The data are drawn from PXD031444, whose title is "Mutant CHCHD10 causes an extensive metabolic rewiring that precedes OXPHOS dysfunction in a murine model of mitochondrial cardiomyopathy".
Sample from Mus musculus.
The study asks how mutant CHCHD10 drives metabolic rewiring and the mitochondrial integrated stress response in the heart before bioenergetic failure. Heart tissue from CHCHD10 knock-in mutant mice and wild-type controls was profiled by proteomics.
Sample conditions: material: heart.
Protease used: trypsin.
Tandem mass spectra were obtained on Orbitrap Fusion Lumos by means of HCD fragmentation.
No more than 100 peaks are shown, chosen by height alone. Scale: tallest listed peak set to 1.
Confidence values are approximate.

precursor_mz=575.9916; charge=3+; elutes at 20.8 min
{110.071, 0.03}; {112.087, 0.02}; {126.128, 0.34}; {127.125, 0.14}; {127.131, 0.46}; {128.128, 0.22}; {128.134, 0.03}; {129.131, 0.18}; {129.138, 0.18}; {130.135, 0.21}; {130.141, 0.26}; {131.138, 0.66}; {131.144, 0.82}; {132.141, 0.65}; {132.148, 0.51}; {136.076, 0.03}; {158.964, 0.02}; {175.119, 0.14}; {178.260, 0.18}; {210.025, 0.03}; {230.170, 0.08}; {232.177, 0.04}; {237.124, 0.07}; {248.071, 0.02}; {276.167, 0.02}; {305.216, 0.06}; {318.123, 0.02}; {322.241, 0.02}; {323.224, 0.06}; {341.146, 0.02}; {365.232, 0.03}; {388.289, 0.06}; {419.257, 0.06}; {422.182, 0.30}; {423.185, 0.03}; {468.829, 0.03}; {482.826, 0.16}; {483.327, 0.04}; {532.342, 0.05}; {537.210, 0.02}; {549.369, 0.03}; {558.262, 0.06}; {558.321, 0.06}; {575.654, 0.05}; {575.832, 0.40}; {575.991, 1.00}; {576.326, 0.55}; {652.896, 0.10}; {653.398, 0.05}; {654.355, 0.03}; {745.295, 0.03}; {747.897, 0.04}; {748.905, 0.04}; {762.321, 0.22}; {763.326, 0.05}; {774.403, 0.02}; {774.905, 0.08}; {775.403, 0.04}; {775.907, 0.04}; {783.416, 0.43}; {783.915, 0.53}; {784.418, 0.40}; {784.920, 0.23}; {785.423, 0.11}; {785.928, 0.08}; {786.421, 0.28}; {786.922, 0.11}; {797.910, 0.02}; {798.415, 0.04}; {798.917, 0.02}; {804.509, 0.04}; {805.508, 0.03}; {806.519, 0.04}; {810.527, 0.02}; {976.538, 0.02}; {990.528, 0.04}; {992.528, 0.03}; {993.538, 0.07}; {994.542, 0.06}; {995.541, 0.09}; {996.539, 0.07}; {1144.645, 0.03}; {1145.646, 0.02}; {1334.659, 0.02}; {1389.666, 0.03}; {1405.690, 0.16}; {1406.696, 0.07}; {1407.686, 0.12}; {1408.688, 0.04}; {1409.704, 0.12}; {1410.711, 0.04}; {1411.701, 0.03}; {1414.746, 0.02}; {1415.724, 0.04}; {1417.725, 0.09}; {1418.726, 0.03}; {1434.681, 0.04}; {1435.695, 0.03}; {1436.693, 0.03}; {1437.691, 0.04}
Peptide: [TMTpro]-NLK[TMTpro]PQDSC[Carbamidomethyl]R (near certain)
Precursor mass error: +2.4 ppm
Intensity explained: 59%
Bond coverage: 6 of 8
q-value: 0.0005
Neutral mass: 1724.953 Da
Fragment assignments: imm(R-NH3) 112.087 | reporter ion 126.128 | reporter ion 127.125 | reporter ion 127.131 | reporter ion 128.128 | reporter ion 128.134 | reporter ion 129.131 | reporter ion 129.138 | reporter ion 130.135 | reporter ion 130.141 | reporter ion 131.138 | reporter ion 131.144 | reporter ion 132.141 | reporter ion 132.148 | y1 175.119 | cleaved tag 305.216 | y2-NH3 318.123 | internal PQD 341.146 | b1 419.257 | y3 422.182 | y3 isotope 423.185 | b3++ 482.826 | b3++ isotope 483.327 | b2 532.342 | y4 537.210 | parent+++ 575.991 | parent+++ isotope 576.326 | b6++ 652.896 | b6++ isotope 653.398 | y8++ 654.355 | y6-NH3 745.295 | y6 762.321 | y6 isotope 763.326